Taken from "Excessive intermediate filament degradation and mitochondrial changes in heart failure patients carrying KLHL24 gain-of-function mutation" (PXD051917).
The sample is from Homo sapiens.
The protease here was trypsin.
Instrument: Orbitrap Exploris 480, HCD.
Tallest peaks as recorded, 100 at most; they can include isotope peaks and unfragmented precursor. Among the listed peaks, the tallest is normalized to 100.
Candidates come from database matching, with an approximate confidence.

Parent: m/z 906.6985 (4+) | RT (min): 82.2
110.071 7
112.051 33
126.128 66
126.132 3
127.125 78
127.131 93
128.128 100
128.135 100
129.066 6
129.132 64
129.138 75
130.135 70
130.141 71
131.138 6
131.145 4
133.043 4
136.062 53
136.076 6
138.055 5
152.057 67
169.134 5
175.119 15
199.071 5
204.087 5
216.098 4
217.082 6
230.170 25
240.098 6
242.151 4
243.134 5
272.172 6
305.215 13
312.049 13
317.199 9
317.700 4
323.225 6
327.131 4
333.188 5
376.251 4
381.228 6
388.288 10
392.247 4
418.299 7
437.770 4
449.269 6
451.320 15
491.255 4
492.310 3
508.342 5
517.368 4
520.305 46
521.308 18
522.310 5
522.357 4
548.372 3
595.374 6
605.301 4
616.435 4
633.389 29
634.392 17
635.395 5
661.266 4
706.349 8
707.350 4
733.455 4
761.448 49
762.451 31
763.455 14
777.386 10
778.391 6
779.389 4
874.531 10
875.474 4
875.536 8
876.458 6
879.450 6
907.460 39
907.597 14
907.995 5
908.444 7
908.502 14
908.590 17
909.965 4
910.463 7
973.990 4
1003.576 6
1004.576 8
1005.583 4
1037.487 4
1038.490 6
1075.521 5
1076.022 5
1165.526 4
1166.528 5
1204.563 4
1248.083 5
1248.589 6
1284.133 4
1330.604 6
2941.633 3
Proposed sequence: (tmtpro)-SGALQIEQSEESDQGK(tmtpro)YEC(cam)VATNSAGTR 0.99
Formula: C137[13C]14H245N39[15N]4O57S
Calculated monoisotopic mass: 3622.7666 Da
Precursor mass error: -0.5 ppm
Intensity explained: 68%
Taxon: Homo sapiens
Assignments:
mz,ion
126.128,reporter
126.132,reporter
127.125,reporter
127.131,reporter
128.128,reporter
128.135,reporter
129.132,reporter
129.138,reporter
130.135,reporter
130.141,reporter
131.138,reporter
131.145,reporter
133.043,Imm-C(cam)
136.076,Imm-Y
175.119,y1
216.098,internal-SAG
242.151,internal-GAL
305.215,intact tag
333.188,y3
392.247,b1
449.269,b2
491.255,y5
492.310,a3
520.305,b3
521.308,b3 isotope
522.310,b3 2nd isotope
605.301,y6
633.389,b4
634.392,b4 isotope
635.395,b4 2nd isotope
706.349,y7
707.350,y7 isotope
733.455,a5
761.448,b5
762.451,b5 isotope
763.455,b5 2nd isotope
777.386,y8
778.391,y8 isotope
779.389,y8 2nd isotope
874.531,b6
875.536,b6 isotope
876.458,y9
1003.576,b7
1165.526,y11
1166.528,y11 isotope